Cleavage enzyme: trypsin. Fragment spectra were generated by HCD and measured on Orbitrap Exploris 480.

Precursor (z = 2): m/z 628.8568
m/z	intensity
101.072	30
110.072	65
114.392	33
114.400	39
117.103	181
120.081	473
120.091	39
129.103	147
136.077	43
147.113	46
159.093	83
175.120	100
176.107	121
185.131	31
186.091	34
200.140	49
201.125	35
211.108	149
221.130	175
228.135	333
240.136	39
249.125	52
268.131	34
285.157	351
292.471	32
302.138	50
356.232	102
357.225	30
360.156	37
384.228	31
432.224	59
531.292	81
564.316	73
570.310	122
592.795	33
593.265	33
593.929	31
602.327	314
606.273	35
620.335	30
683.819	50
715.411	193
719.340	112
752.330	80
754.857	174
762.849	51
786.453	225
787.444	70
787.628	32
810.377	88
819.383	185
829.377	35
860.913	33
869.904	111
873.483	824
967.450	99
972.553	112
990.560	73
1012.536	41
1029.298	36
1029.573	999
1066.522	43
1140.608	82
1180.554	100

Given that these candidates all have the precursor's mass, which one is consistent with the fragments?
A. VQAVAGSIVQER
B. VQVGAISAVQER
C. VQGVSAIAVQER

Candidate C, VQGVSAIAVQER.

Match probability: 0.99
Fragment annotation:
mz,ion
101.072,immonium Q
175.120,y(1)
185.131,int. AI
200.140,a(2)
211.108,b(2)-NH3
228.135,b(2)
268.131,b(3)-NH3
285.157,b(3)
356.232,a(4)
384.228,b(4)
432.224,y(3)
531.292,y(4)
570.310,y(11)-H2O^2
602.327,y(5)
620.335,precursor-NH3^2
715.411,y(6)
786.453,y(7)
873.483,y(8)
972.553,y(9)
1012.536,y(10)-NH3
1029.573,y(10)
1140.608,y(11)-NH3